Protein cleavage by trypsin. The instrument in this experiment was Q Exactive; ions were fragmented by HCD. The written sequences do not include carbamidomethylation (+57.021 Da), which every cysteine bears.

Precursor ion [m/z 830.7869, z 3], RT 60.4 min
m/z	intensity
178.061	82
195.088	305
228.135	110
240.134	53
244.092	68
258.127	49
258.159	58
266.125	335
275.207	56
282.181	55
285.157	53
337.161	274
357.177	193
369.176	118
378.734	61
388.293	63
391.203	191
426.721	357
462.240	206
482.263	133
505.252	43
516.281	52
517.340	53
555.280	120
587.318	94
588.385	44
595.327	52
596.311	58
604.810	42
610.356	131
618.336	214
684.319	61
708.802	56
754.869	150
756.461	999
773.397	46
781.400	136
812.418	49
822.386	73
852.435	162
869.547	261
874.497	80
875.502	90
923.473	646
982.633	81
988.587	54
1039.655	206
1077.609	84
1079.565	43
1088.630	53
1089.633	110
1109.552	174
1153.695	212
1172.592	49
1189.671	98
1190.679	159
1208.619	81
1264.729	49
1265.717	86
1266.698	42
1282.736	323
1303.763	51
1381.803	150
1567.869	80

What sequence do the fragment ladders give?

The uncharged mass of the precursor at m/z 830.7869 (3+) is 2489.339 Da.

y series, reading in from the C-terminus, initial value water plus a proton (19.018):
y2 275.207: +256.189 = perhaps K + K
y3 388.293: +113.086 = L/I
y4 517.340: +129.047 = E
y ion 756.461: +239.121 = an unresolved gap
y ion 869.547: +113.086 = L/I
y ion 982.633: +113.086 = L/I
y ion 1039.655: +57.022 = G
y ion 1153.695: +114.040 = N
y ion 1282.736: +129.041 = E
y ion 1381.803: +99.067 = V
Remaining mass between the last y ion and MH+: 1108.54 = an unresolved gap

From a start of one proton (1.007), the b ions read from the N-terminal end:
b2 195.088: +194.081 = a gap that could be G + H
b3 266.125: +71.037 = A
b4 337.161: +71.036 = A
b6 505.252: +168.091 = a gap that could be A + P
b7 618.336: +113.084 = L/I
b8 781.400: +163.064 = Y
b9 852.435: +71.035 = A
b10 923.473: +71.038 = A
b11 1109.552: +186.079 = W
b12 1208.619: +99.067 = V

Combined: [194.081]AA[168.091]LYAAWVENGLL[239.121]EL[256.189]. These steps give only the mass of each gap. Mass does not tell L from I, so L stands for either.

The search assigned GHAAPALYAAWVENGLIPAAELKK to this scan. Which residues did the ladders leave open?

GH weighs 194.080, for the gap of 194.081.
PA weighs 168.090, for the gap of 168.091.
PAA weighs 239.127, for the gap of 239.121.
KK weighs 256.190, for the gap of 256.189.
Whole peptide: calculated 2489.343 Da, measured 2489.339.

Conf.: 0.99
Peaks accounted for:
  275.21 y2
  388.29 y3
  517.34 y4
  756.46 y7
  378.73 y7(2+)
  869.55 y8
  982.63 y9
  1039.66 y10
  1153.70 y11
  1282.74 y12
  1381.80 y13
  1077.61 y20(2+)
  195.09 b2
  266.13 b3
  337.16 b4
  505.25 b6
  618.34 b7
  781.40 b8
  391.20 b8(2+)
  852.44 b9
  426.72 b9(2+)
  923.47 b10
  462.24 b10(2+)
  1109.55 b11
  555.28 b11(2+)
  1208.62 b12
  604.81 b12(2+)
  754.87 b15(2+)
  1264.73 y12-H2O
  1265.72 y12-NH3
  240.13 int AAP
  244.09 int EN
  282.18 int PAL
  285.16 int NGL
  369.18 int PAAE
  482.26 int PAAEL
  516.28 int PALYA
  587.32 int PALYAA
  610.36 int PAAELK
Further peaks fit a co-eluting peptide: INELTTINVNLSSIK (2+, m/z 829.97): b2 228.14, b3 357.18, y8 874.50, y10 1088.63, y11 1189.67